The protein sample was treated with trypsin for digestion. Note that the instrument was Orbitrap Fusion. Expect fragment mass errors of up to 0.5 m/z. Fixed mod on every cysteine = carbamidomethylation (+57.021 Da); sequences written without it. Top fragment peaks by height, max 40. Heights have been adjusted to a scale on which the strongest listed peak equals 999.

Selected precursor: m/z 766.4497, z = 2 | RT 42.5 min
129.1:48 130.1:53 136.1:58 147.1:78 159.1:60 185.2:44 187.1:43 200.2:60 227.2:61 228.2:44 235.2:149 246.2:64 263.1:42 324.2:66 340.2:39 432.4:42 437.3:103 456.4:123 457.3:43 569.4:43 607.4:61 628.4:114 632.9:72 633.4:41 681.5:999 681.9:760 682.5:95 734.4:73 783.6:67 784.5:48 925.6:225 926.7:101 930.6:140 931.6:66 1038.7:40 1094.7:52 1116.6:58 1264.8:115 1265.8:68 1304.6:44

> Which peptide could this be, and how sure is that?
GLPPELPTVPVWVK
Estimated probability: 99%
Other contenders: none

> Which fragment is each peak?
147.1 is y1+, 246.2 is y2+, 432.4 is y3+, 628.4 is y5+, 925.6 is y8+, 1038.7 is y9+, 1264.8 is y11+, 632.9 is y11++, 681.5 is y12++, 607.4 is b6+, 129.1 is y1-H2O+, 130.1 is y1-NH3+, 159.1 is W immonium, 926.7 is y8+ iso1, 1265.8 is y11+ iso1

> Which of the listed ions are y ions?
y1, y2, y3, y5, y8, y9, y11 and y12.